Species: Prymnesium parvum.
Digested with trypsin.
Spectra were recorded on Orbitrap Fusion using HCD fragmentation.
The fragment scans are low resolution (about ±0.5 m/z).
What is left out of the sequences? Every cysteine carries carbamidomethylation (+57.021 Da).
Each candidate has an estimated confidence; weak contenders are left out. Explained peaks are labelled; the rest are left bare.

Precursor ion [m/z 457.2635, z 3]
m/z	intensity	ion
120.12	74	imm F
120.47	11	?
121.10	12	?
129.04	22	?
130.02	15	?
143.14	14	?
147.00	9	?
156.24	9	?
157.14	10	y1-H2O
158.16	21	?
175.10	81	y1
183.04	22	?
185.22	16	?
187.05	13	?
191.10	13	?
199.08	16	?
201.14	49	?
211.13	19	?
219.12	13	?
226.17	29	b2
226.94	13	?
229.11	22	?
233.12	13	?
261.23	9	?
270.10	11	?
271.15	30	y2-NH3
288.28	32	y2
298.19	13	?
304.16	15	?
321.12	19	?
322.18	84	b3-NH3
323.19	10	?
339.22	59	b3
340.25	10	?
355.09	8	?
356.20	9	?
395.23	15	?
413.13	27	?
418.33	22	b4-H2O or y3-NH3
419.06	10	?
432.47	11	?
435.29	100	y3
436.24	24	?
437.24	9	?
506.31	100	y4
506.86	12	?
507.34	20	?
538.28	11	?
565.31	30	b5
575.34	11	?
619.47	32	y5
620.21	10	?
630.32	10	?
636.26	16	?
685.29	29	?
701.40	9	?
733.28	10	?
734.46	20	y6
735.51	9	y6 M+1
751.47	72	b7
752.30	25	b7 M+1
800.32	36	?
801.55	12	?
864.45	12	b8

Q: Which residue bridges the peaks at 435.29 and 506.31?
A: A difference of 71.02 is observed; it matches alanine (A), residue mass 71.04.

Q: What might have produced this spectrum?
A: KPLPEADLAFLR (high)

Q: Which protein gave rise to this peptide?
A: DUF4336 domain-containing protein (AB1Y20_022157, A0AB34JFI4), residues 447 to 458.

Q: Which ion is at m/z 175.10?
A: Ion y1 is the peak at m/z 175.10: the last residue (R), charge 1+.